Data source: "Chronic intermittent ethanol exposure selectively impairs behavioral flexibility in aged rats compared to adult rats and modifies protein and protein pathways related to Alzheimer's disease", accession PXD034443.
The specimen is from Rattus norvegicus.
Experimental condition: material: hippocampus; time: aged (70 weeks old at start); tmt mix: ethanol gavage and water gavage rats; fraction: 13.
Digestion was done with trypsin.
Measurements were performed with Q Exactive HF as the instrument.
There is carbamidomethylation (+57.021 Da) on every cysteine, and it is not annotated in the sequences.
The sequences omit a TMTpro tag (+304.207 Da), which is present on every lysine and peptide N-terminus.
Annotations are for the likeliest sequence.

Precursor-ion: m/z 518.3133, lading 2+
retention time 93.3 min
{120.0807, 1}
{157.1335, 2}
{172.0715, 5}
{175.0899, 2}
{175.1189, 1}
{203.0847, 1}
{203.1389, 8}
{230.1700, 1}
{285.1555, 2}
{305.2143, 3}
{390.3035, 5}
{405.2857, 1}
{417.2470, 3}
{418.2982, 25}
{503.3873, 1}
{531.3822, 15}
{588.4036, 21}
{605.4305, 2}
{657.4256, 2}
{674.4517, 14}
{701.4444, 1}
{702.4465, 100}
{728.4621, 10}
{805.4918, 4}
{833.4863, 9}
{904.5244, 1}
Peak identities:
- 172.0715: internal GN
- 175.0899: internal MA-CO
- 203.0847: internal MA
- 203.1389: y2
- 285.1555: internal IGN
- 305.2143: cleaved tag
- 390.3035: a1
- 418.2982: b1
- 503.3873: a2
- 531.3822: b2
- 588.4036: b3
- 674.4517: a4
- 702.4465: b4
- 805.4918: a5
- 833.4863: b5
- 904.5244: b6
Proposed sequence: LIGNMAL (0.80); or IIGNMAL (0.10); or LLGNMAI (0.10)
Precursor neutral mass: 1034.612 Da